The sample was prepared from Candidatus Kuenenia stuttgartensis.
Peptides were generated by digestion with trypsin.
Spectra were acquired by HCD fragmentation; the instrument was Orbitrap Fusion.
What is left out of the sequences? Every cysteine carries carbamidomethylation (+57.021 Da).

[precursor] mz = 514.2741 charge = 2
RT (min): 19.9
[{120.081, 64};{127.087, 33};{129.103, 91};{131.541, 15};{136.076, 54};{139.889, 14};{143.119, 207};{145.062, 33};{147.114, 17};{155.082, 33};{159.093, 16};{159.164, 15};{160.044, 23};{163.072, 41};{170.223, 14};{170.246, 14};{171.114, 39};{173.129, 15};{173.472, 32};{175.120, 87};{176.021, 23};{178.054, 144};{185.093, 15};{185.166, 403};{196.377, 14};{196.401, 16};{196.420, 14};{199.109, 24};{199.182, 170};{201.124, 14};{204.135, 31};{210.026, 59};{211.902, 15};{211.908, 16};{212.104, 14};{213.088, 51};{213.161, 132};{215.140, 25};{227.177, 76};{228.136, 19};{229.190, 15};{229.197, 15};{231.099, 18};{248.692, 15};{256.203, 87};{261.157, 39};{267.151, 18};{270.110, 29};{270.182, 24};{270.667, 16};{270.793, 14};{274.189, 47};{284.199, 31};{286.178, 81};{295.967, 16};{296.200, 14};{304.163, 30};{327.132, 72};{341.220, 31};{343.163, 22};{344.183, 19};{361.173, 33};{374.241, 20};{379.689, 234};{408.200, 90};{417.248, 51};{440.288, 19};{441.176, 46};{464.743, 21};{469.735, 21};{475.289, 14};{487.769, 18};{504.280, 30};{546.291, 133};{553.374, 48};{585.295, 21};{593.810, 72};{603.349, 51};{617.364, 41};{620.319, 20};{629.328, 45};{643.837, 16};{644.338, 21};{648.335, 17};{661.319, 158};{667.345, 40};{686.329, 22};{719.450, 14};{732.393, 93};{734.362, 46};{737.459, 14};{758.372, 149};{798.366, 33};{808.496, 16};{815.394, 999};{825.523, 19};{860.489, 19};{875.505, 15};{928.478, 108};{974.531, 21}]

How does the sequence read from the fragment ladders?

The precursor has m/z 514.2741 and charge 2+, which gives a neutral mass of 1026.534 Da.

We read the y series from the C-terminus, starting from water plus a proton (19.018):
y1 175.120: +156.102 = R
y2 304.163: +129.043 = E
y3 417.248: +113.085 = L/I
y4 546.291: +129.043 = E
y5 661.319: +115.028 = D
y6 758.372: +97.053 = P
y7 815.394: +57.022 = G
y8 928.478: +113.084 = L/I
MH+ exceeds the last y ion by 99.06, corresponding to V

In the b series, reading runs from the N-terminus and begins at a proton (1.007):
b2 213.161: +212.154 = a gap consistent with L/I + V
b3 270.182: +57.021 = G

The peptide comes out as VLGPDELER, calculated mass 1026.535 Da. Telling L from I takes more than these masses.

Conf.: firm
Labelled peaks: 127.087: GP-CO internal | 143.119: LG-CO internal | 155.082: GP internal | 171.114: LG internal | 175.120: y1 | 185.093: PD-CO internal | 185.166: a2 | 213.088: PD internal | 213.161: b2 | 270.110: GPD internal | 270.182: b3 | 304.163: y2 | 379.689: y6^2 | 408.200: y7^2 | 417.248: y3 | 464.743: y8^2 | 546.291: y4 | 661.319: y5 | 758.372: y6 | 798.366: y7-NH3 | 815.394: y7 | 928.478: y8